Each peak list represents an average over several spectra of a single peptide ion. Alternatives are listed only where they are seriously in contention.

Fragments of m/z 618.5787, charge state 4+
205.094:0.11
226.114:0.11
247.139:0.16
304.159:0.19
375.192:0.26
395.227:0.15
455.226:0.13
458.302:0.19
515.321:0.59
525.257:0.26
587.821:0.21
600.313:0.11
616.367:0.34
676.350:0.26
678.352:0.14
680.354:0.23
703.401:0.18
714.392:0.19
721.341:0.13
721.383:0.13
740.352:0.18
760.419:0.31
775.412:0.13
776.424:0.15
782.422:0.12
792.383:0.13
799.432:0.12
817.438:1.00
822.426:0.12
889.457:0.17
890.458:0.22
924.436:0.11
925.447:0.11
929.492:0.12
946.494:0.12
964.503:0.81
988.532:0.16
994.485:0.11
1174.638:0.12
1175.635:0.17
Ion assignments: 458.30 -> y4 | 515.32 -> y5 +G | 616.37 -> y6 +T | 703.40 -> y7 +S | 760.42 -> y8 +G | 817.44 -> y9 +G | 964.50 -> y10 +F | 1174.64 -> y12 +PI | 587.82 -> y12^2 | 822.43 -> y17^2 | 205.09 -> b2 +GF | 304.16 -> b3 +V | 375.19 -> b4 +A | 799.43 -> y9-H2O | 946.49 -> y10-H2O | 721.38 -> y15-H2O^2 | 994.49 -> b10-H2O | 226.11 -> int(PQ) | 247.14 -> int(FV) | 395.23 -> int(PSPI) | 1175.64 -> y12 13C
Best hit: GFVAPQLDPSTPSPIFGGSTGGLLR - almost certain
Calculated mass: 2470.2856 Da
Order taken from the database: G1-F2, P5-D8, P9-S13, P14-I15, G22-R25

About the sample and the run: The sample was obtained from Zea mays. MS2 fragmentation method: CID.